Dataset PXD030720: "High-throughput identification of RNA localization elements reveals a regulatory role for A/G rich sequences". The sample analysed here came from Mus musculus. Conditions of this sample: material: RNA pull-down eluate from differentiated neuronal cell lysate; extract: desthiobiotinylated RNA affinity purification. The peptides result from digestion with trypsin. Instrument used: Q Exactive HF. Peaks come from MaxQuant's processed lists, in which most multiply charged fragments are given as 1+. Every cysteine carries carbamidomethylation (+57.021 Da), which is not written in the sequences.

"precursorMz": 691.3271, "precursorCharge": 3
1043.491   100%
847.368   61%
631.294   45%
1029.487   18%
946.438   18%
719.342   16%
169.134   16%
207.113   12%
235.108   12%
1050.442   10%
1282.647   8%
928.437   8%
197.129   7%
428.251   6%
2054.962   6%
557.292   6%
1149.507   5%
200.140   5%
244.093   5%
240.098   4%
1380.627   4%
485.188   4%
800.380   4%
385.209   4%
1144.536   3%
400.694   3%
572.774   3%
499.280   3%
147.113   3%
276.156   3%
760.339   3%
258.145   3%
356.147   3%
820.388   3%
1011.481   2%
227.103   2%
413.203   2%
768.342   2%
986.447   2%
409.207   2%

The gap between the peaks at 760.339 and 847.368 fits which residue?
Taking the difference yields 87.029, in agreement with serine (S), residue mass 87.032.

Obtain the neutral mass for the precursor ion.
Computed: 2070.959 Da. Method: (m/z − 1.00728) × 3.

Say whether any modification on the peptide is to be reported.
No reportable modification.

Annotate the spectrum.
147.113 is y1, 169.134 is int. PV-CO, 197.129 is int. PV, 200.140 is b2, 227.103 is int. EP, 244.093 is int. EN, 258.145 is y2-H2O, 276.156 is y2, 356.147 is int. EPE, 385.209 is int. TPVS, 400.694 is b7++, 413.203 is int. PVSE, 428.251 is b4, 485.188 is int. EPEE, 557.292 is b5, 572.774 is y10++, 631.294 is y5, 760.339 is y6, 800.380 is b7, 847.368 is y7, 928.437 is b8, 946.438 is y8, 1011.481 is b9-H2O, 1029.487 is b9, 1043.491 is y9, 1144.536 is y10

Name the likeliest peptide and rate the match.
* AKEVENEQTPVSEPEEEK [near certain]

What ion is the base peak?
Assignment for m/z 1043.491: y9, i.e. the last 9 residues (PVSEPEEEK), charge 1+.

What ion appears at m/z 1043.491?
That peak, m/z 1043.491, is y9: the last 9 residues (PVSEPEEEK), charge 1+.

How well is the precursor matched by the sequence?
The theoretical m/z is 691.3271, which gives an error of +0.1 ppm.

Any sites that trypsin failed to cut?
After K2; 1 in total.